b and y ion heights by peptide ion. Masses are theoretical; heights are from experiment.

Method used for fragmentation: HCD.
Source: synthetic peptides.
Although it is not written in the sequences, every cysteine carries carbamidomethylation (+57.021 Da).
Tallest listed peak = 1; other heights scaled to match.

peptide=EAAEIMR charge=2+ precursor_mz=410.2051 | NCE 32
175.119:0.480 <y1>
201.087:0.470 <b2>
272.124:0.040 <b3>
306.159:0.580 <y2>
419.243:1.000 <y3>
548.286:0.610 <y4>
619.323:0.680 <y5>
690.360:0.110 <y6>

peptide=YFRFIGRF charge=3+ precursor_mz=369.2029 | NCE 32
166.086:0.050 <y1>
379.209:0.230 <y3>
398.235:1.000 <y6(2+)>
467.240:0.060 <b3>
471.769:0.690 <y7(2+)>
492.293:0.170 <y4>
639.361:0.190 <y5>

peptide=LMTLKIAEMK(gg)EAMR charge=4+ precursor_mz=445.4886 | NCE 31
175.119:0.290 <y1>
245.132:0.190 <b2>
306.159:0.210 <y2>
346.180:0.180 <b3>
374.692:0.120 <y5(2+)>
377.197:0.620 <y3>
440.212:0.150 <y6(2+)>
468.253:0.050 <b11(3+)>
506.239:1.000 <y4>
512.274:0.110 <y12(3+)>
540.252:0.050 <y8(2+)>
555.954:0.050 <y13(3+)>
587.359:0.070 <b5>
596.794:0.050 <y9(2+)>
660.842:0.320 <y10(2+)>
701.875:0.050 <b11(2+)>
717.384:0.140 <y11(2+)>
748.377:0.240 <y5>
767.908:0.090 <y12(2+)>
879.418:0.110 <y6>
900.522:0.030 <b8>
1008.460:0.060 <y7>
1079.497:0.140 <y8>
1192.581:0.040 <y9>

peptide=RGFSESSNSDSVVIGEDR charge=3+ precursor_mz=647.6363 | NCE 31
175.119:0.190 <y1>
290.146:0.140 <y2>
361.198:0.030 <b3>
419.188:0.070 <y3>
448.230:0.040 <b4>
476.210:0.850 <y4>
476.710:0.100 <b9(2+)>
577.273:0.190 <b5>
577.739:0.190 <b11(2+)>
589.294:0.880 <y5>
664.305:0.120 <b6>
688.362:1.000 <y6>
733.350:0.100 <b14(2+)>
751.337:0.170 <b7>
787.431:0.160 <y7>
865.380:0.180 <b8>
874.463:0.220 <y8>
952.412:0.080 <b9>
989.490:0.090 <y9>
1076.522:0.030 <y10>
1154.471:0.250 <b11>
1253.539:0.240 <b12>
1352.608:0.140 <b13>

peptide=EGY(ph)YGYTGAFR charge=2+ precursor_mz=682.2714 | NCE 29
175.119:0.080 <y1>
187.071:0.040 <b2>
322.187:0.160 <y2>
393.224:0.060 <y3>
430.101:0.200 <b3>
450.246:0.440 <y4>
551.294:0.680 <y5>
593.164:0.030 <b4>
617.750:0.010 <y10(2+)>
650.186:0.020 <b5>
714.357:0.340 <y6>
771.378:1.000 <y7>
934.442:0.620 <y8>
1177.471:0.080 <y9>
1234.493:0.030 <y10>

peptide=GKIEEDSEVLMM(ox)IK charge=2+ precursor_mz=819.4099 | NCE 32
147.113:0.309 <y1>
186.124:1.000 <b2>
260.197:0.206 <y2>
299.208:0.397 <b3>
407.232:0.250 <y3>
428.250:0.118 <b4>
538.273:0.221 <y4>
557.293:0.074 <b5>
651.357:0.250 <y5>
750.425:0.059 <y6>
966.500:0.147 <y8>
987.463:0.118 <b9>
1081.527:0.177 <y9>
1100.547:0.118 <b10>
1210.569:0.206 <y10>
1231.588:0.059 <b11>
1339.612:0.221 <y11>

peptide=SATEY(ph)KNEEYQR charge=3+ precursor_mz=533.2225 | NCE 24
159.076:0.190 <b2>
175.119:0.020 <y1>
260.124:0.030 <b3>
303.178:0.010 <y2>
466.241:0.080 <y3>
483.736:0.020 <y7(2+)>
595.283:0.040 <y4>
605.250:0.180 <y8(2+)>
669.772:0.190 <y9(2+)>
712.274:0.040 <b11(2+)>
720.296:1.000 <y10(2+)>
724.326:0.020 <y5>
755.814:0.040 <y11(2+)>

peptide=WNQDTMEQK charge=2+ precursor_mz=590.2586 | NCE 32
147.113:0.434 <y1>
275.171:0.579 <y2>
301.130:0.434 <b2>
404.214:0.395 <y3>
429.188:0.079 <b3>
440.197:0.026 <y7(2+)>
497.219:0.039 <y8(2+)>
535.254:0.434 <y4>
544.215:0.026 <b4>
636.302:0.710 <y5>
645.263:0.013 <b5>
751.329:0.803 <y6>
776.303:0.026 <b6>
879.388:0.790 <y7>
905.346:0.039 <b7>
993.431:1.000 <y8>

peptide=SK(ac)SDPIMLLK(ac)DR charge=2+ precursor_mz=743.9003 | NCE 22
175.119:0.040 <y1>
258.145:0.720 <b2>
290.146:0.120 <y2>
345.177:0.230 <b3>
571.816:0.030 <y9(2+)>
573.336:0.260 <y4>
670.341:0.140 <b6>
686.420:0.200 <y5>
801.381:0.090 <b7>
817.460:0.340 <y6>
914.465:0.140 <b8>
930.544:0.050 <y7>
1027.597:0.910 <y8>
1142.624:0.300 <y9>
1197.655:0.080 <b10>
1229.656:1.000 <y10>

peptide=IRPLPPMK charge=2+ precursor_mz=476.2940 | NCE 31
147.113:0.340 <y1>
240.668:0.030 <b4(2+)>
270.192:0.130 <b2>
278.153:0.020 <y2>
289.195:1.000 <b5(2+)>
337.721:0.140 <b6(2+)>
341.701:0.010 <y6(2+)>
367.245:0.030 <b3>
375.206:0.150 <y3>
419.752:0.020 <y7(2+)>
472.259:0.410 <y4>
480.329:0.890 <b4>
577.382:0.100 <b5>
682.396:0.120 <y6>
805.475:0.380 <b7>
838.497:0.020 <y7>

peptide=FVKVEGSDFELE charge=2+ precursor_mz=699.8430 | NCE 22
148.060:0.390 <y1>
247.144:0.150 <b2>
261.145:1.000 <y2>
375.239:0.060 <b3>
390.187:0.090 <y3>
431.719:0.010 <b8(2+)>
474.307:0.100 <b4>
505.253:0.070 <b9(2+)>
537.255:0.030 <y4>
569.774:0.630 <b10(2+)>
576.775:0.090 <y10(2+)>
603.350:0.190 <b5>
626.316:0.420 <b11(2+)>
652.282:0.020 <y5>
660.372:0.040 <b6>
739.314:0.020 <y6>
747.404:0.060 <b7>
796.336:0.080 <y7>
862.430:0.100 <b8>
925.379:0.050 <y8>
1009.499:0.120 <b9>
1024.447:0.050 <y9>
1138.542:0.820 <b10>
1152.542:0.150 <y10>
1251.610:0.150 <y11>

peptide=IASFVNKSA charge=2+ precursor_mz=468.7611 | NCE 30
177.087:0.090 <y2>
185.128:0.920 <b2>
259.650:0.010 <y5(2+)>
272.160:0.160 <b3>
305.182:0.180 <y3>
333.184:0.050 <y6(2+)>
376.701:0.050 <y7(2+)>
412.219:0.020 <y8(2+)>
419.229:0.340 <b4>
424.237:0.020 <b8(2+)>
518.297:0.440 <b5>
665.362:0.230 <y6>
752.394:1.000 <y7>
823.431:0.520 <y8>
847.467:0.040 <b8>